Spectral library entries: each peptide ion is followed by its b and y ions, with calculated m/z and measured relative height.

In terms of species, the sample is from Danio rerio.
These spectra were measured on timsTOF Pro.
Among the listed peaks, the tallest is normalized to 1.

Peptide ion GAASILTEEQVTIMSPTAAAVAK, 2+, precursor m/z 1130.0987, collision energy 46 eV
218.150[0.38](y(2)) 287.135[0.11](b(4)) 317.218[0.39](y(3)) 388.255[0.59](y(4)) 400.219[0.51](b(5)) 459.293[0.44](y(5)) 513.303[0.81](b(6)) 530.330[0.38](y(6)) 614.351[0.14](b(7)) 631.377[0.60](y(7))
728.430[0.77](y(8)) 743.393[0.22](b(8)) 815.462[1.00](y(9)) 872.436[0.25](b(9)) 946.503[0.11](y(10)) 1000.495[0.50](b(10)) 1059.587[0.27](y(11)) 1099.563[0.51](b(11)) 1160.634[0.11](y(12)) 1200.611[0.26](b(12))

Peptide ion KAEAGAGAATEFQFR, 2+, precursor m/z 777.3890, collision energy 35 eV
322.187[0.89](y(2)) 329.182[0.44](b(3)) 400.219[0.56](b(4)) 450.246[0.42](y(3)) 457.241[0.98](b(5)) 528.278[0.20](b(6)) 585.299[1.00](b(7)) 597.314[0.76](y(4)) 656.336[0.96](b(8)) 726.357[0.51](y(5))
727.373[0.24](b(9)) 827.405[0.62](y(6)) 828.421[0.44](b(10)) 898.442[0.73](y(7)) 957.464[0.53](b(11)) 969.479[0.91](y(8)) 1026.500[0.76](y(9)) 1154.559[0.73](y(11)) 1232.591[0.53](b(13))

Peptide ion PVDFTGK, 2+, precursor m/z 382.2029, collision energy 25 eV
204.134[1.00](y(2)) 305.182[0.19](y(3)) 312.155[0.35](b(3)) 452.250[0.49](y(4)) 567.277[0.43](y(5)) 666.346[0.58](y(6))

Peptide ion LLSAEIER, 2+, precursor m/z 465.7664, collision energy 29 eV
304.162[0.03](y(2)) 314.207[0.07](b(3)) 385.245[0.11](b(4)) 417.246[0.34](y(3)) 514.287[0.10](b(5)) 546.288[0.17](y(4)) 617.325[0.25](y(5)) 704.357[1.00](y(6)) 817.441[0.29](y(7))

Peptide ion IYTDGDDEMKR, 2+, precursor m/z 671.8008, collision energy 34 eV
563.297[0.95](y(4)) 678.324[1.00](y(5)) 850.372[1.00](y(7)) 965.399[0.79](y(8)) 1066.447[0.79](y(9))

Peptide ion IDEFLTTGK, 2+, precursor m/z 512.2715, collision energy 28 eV
229.118[0.44](b(2)) 305.182[0.41](y(3)) 358.161[0.42](b(3)) 406.230[1.00](y(4)) 505.229[0.32](b(4)) 519.314[0.53](y(5)) 618.313[0.07](b(5)) 666.382[0.41](y(6)) 795.425[0.55](y(7)) 910.452[0.40](y(8))